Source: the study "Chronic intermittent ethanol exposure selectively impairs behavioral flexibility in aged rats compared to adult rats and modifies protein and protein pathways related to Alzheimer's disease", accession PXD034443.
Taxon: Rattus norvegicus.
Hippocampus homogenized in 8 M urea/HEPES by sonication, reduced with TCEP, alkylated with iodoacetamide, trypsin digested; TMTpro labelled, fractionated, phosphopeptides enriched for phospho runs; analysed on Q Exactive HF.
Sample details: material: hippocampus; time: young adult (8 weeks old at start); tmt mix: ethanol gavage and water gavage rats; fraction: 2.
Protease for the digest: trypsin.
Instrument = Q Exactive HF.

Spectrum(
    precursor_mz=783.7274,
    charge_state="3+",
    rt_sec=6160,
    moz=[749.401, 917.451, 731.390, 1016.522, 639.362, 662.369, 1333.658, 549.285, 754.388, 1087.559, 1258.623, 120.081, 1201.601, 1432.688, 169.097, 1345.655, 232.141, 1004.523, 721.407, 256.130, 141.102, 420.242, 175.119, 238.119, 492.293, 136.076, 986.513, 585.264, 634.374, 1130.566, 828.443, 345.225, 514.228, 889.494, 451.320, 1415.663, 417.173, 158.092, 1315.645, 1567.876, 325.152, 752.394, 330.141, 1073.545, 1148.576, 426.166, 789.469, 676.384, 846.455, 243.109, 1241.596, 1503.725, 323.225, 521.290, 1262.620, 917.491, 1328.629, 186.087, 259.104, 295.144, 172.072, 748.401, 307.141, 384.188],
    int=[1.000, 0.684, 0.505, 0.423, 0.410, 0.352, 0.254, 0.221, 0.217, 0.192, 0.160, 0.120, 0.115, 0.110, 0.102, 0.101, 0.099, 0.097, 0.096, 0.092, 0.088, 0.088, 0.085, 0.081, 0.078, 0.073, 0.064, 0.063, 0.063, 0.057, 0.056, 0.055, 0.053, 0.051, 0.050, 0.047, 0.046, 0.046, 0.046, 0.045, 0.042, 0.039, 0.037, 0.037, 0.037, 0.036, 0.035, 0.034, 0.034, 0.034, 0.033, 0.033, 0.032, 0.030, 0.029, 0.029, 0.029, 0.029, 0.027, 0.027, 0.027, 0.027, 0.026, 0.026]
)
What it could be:
  [TMTpro]-DELSPASSGNAVYDFFIGR | 99%
Modified residues: a TMTpro tag on the N-terminus
Bond coverage: 18 of 18
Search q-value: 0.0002
Residues whose order the peaks leave open: none
Peak assignments: {"Imm-F": 120.081, "Imm-Y": 136.076, "internal PA-CO": 141.102, "y1-NH3": 158.092, "internal PA": 169.097, "internal GN": 172.072, "y1": 175.119, "internal NA": 186.087, "y2": 232.141, "internal SPA-H2O": 238.119, "internal GNA": 243.109, "internal SPA": 256.130, "internal SGN": 259.104, "internal FF": 295.144, "internal SGNA": 330.141, "y3": 345.225, "b1": 420.242, "internal YDF": 426.166, "y4": 492.293, "internal PASSGN": 514.228, "a2": 521.290, "b2": 549.285, "a3": 634.374, "y5": 639.362, "b3": 662.369, "a4": 721.407, "b4-H2O": 731.390, "b4": 749.401, "y6": 754.388, "b5-H2O": 828.443, "b5": 846.455, "a6": 889.494, "y7": 917.451, "b6": 917.491, "b7-H2O": 986.513, "b7": 1004.523, "y8": 1016.522, "b8-H2O": 1073.545, "y9": 1087.559, "b9-H2O": 1130.566, "b9": 1148.576, "y10": 1201.601, "y11-NH3": 1241.596, "y11": 1258.623, "b10": 1262.620, "b11-H2O": 1315.645, "y12-NH3": 1328.629, "b11": 1333.658, "y12": 1345.655, "y13-NH3": 1415.663, "y13": 1432.688, "y14": 1503.725}